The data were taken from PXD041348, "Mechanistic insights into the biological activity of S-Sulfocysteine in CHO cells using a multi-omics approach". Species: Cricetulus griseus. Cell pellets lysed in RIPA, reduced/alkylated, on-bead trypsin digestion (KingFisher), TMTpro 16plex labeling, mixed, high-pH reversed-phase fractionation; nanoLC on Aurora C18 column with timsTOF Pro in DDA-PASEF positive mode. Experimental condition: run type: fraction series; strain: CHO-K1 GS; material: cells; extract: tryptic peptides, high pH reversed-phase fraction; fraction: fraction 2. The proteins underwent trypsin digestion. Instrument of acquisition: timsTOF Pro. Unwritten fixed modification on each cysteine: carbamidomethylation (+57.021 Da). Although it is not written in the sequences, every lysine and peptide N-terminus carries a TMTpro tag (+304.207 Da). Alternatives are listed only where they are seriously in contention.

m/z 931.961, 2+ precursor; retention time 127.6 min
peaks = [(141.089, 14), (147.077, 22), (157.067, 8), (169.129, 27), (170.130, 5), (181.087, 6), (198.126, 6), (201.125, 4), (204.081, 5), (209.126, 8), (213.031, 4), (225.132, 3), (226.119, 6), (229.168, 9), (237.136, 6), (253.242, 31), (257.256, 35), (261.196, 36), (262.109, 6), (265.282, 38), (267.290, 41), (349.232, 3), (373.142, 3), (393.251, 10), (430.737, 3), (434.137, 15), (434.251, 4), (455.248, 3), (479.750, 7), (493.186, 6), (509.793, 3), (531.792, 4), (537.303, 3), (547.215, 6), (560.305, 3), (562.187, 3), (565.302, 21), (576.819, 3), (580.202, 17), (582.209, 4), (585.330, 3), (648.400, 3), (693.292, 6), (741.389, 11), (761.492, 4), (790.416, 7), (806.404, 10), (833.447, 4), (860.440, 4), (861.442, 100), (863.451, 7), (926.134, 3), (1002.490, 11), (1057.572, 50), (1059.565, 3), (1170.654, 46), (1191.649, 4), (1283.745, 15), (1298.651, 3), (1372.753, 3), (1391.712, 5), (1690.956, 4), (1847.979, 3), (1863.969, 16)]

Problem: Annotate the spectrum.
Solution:
147.08,y1
580.20,y5
693.29,y6
1002.49,y9
1298.65,y12
434.25,b1
565.30,b2
790.42,b4
861.44,b5
1057.57,b7
1170.65,b8
1283.75,b9
562.19,y5-H2O
537.30,a2
198.13,int(PQ-CO)
201.13,int(IS)
226.12,int(PQ)
434.14,int(SCAD)

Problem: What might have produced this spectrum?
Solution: EMPQAPVLISCADQ [90%]

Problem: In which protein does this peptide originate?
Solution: HMG box transcription factor BBX (Bbx, A0A9J7JPA7), residues 924 to 937; it is shared, with other genes numbering 1.

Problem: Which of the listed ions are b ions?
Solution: b1, b2, b4, b5, b7, b8 and b9.

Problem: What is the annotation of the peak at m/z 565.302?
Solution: At m/z 565.302 the ion is b2, which denotes the first 2 residues (EM), charge 1+.

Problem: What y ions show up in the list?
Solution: y1, y5, y6, y9 and y12.